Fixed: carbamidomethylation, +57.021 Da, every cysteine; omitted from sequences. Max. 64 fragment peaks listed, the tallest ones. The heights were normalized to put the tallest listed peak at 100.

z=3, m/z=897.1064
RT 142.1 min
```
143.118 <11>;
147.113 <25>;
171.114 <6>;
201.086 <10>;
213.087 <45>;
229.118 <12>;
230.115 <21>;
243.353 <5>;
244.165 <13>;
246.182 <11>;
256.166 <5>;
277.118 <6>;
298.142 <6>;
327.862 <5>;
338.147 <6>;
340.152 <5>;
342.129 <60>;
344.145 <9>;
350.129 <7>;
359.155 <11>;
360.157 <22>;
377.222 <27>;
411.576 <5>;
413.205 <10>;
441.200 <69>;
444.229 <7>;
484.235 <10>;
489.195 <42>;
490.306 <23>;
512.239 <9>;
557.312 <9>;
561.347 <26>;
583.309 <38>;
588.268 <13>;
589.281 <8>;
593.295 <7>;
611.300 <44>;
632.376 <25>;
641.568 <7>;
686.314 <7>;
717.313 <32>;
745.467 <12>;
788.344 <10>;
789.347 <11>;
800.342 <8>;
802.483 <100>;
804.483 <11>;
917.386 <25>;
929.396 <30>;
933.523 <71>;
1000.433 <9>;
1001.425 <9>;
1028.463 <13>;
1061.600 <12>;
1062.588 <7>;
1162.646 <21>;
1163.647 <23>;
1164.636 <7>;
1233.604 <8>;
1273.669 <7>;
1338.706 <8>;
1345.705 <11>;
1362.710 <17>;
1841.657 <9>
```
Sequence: GLPDEVPDFEVEAETQMGLAALMVK 0.99
Modified residues: none | Chemical formula: C118H189N27O40S2 | Calculated monoisotopic mass: 2688.3027 Da | Error: -2.0 ppm | Backbone bonds with an ion: 15 of 24 | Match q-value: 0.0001 | Source protein: Tyrosine--tRNA ligase (tyrS, Q6MNQ2) | Taxon: Bdellovibrio bacteriovorus
What each peak is:
```
143.118 <11> "a2";
147.113 <25> "y1";
171.114 <6> "b2";
201.086 <10> "internal EA";
213.087 <45> "internal PD";
229.118 <12> "internal EV";
230.115 <21> "internal TQ";
243.353 <5> "?";
244.165 <13> "?";
246.182 <11> "y2";
256.166 <5> "internal LAA";
277.118 <6> "internal FE";
298.142 <6> "?";
327.862 <5> "?";
338.147 <6> "?";
340.152 <5> "?";
342.129 <60> "internal PDE";
344.145 <9> "internal DEV";
350.129 <7> "?";
359.155 <11> "internal ETQ";
360.157 <22> "internal PDF";
377.222 <27> "y3";
411.576 <5> "?";
413.205 <10> "?";
441.200 <69> "internal PDEV";
444.229 <7> "?";
484.235 <10> "?";
489.195 <42> "internal PDFE";
490.306 <23> "y4";
512.239 <9> "b5";
557.312 <9> "?";
561.347 <26> "y5";
583.309 <38> "a6";
588.268 <13> "internal PDFEV";
589.281 <8> "?";
593.295 <7> "b6-H2O";
611.300 <44> "b6";
632.376 <25> "y6";
641.568 <7> "?";
686.314 <7> "?";
717.313 <32> "internal PDFEVE";
745.467 <12> "y7";
788.344 <10> "?";
789.347 <11> "?";
800.342 <8> "?";
802.483 <100> "y8";
804.483 <11> "?";
917.386 <25> "?";
929.396 <30> "?";
933.523 <71> "y9";
1000.433 <9> "?";
1001.425 <9> "?";
1028.463 <13> "?";
1061.600 <12> "y10";
1062.588 <7> "?";
1162.646 <21> "y11";
1163.647 <23> "y11 iso1";
1164.636 <7> "?";
1233.604 <8> "?";
1273.669 <7> "y12-H2O";
1338.706 <8> "?";
1345.705 <11> "y13-NH3";
1362.710 <17> "y13";
1841.657 <9> "?"
```

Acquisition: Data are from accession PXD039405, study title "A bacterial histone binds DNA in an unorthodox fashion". The peptides result from digestion with trypsin. MS/MS fragmentation: HCD.